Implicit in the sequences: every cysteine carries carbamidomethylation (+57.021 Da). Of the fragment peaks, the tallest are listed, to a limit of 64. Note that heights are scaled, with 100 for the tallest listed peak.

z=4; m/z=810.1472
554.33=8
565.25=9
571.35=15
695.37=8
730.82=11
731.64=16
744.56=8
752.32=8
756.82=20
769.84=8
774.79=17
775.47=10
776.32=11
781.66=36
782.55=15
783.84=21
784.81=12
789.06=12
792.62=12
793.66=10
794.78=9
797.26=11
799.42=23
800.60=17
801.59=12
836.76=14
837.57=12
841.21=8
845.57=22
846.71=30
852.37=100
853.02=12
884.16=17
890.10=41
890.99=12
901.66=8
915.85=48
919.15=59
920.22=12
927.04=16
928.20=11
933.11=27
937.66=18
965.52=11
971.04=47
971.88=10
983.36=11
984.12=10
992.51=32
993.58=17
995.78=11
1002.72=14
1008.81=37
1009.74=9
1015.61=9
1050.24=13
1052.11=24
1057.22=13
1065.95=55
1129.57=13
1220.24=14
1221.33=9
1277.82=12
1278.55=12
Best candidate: TLLNEIDPDNEFFQTSSIHLHSPEGATPK [near certain, 99%]
Modified residues: none
Elemental formula: C143H217N37O49
Theoretical neutral mass: 3236.5626 Da
Share of listed intensity explained: 38%
Cleavages seen: 10 of 28
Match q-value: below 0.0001
Measured neutral mass: 3236.560 Da
Interpreted peaks: b5 = 571.35, y14^2 = 730.82, y15^2 or y21^3 = 781.66, b7 = 799.42, y16^2 = 845.57, y23^3 = 852.37, y17^2 = 919.15, b16^2 or y25^3 = 933.11, y26^3 = 971.04, y18^2 = 992.51, y27^3 = 1008.81, y19^2 = 1057.22, y22^2 = 1220.24, y23^2 = 1277.82

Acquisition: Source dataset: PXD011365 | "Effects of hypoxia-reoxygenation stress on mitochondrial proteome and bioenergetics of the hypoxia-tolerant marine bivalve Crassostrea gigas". Species: Magallana gigas. The digestion used trypsin. The fragment scans are low resolution (about ±0.5 m/z).